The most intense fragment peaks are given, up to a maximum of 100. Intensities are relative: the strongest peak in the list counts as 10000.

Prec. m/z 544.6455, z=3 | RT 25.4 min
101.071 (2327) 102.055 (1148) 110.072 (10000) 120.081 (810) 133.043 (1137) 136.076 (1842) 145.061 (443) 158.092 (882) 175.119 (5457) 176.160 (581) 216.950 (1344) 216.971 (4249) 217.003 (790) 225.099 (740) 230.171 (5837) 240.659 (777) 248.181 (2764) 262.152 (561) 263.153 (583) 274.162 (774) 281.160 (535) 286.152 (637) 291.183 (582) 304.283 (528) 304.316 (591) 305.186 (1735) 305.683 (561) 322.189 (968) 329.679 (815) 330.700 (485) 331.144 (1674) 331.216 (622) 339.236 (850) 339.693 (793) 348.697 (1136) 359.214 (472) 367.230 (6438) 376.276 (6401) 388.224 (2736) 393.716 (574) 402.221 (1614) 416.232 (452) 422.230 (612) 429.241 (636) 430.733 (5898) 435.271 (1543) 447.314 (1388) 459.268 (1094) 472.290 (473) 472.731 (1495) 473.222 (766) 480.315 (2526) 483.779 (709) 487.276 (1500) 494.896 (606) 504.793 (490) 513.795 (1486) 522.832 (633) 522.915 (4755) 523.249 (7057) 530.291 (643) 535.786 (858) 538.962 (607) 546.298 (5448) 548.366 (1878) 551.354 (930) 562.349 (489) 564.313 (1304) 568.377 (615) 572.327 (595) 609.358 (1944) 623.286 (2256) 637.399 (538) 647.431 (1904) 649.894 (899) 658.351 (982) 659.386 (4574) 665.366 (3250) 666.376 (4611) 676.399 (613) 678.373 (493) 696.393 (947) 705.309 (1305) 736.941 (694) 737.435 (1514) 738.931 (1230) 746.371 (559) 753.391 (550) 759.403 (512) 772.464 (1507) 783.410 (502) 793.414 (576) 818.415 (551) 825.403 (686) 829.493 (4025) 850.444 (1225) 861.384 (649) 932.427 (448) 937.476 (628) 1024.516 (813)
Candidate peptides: {"(+229.16)-HLADHGLLSGVQR": 0.99}
Mods: a TMT 6/10/11-plex tag on the N-terminus; Elemental formula: C68[13C]4H119N22[15N]O20; Mass error: +2.5 ppm; Intensity explained: 44%; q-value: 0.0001; Species: Rattus norvegicus; Precursor neutral mass: 1630.915 Da; Stretches of unproven order: G10-V11
Peak labels: 101.071 [Imm-Q], 110.072 [Imm-H], 158.092 [y1-NH3], 175.119 [y1], 230.171 [intact tag], 240.659 [b2++], 286.152 [y2-NH3], 339.236 [a1], 367.230 [b1], 402.221 [b5++], 430.733 [b6++], 459.268 [y4], 480.315 [b2], 483.779 [y9++], 487.276 [b7++], 538.962 [precursor-NH3+++], 546.298 [y5], 551.354 [b3], 659.386 [y6], 665.366 [b11++], 666.376 [b4], 772.464 [y7], 829.493 [y8]

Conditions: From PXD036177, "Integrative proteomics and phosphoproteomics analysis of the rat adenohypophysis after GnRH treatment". The sample derives from Rattus norvegicus. Sample details: material: adenohypophysis; multiplexed conditions: negative control and GnRH (gonadorelin) treated. The proteins were cleaved with trypsin. Setup: Q Exactive HF, HCD.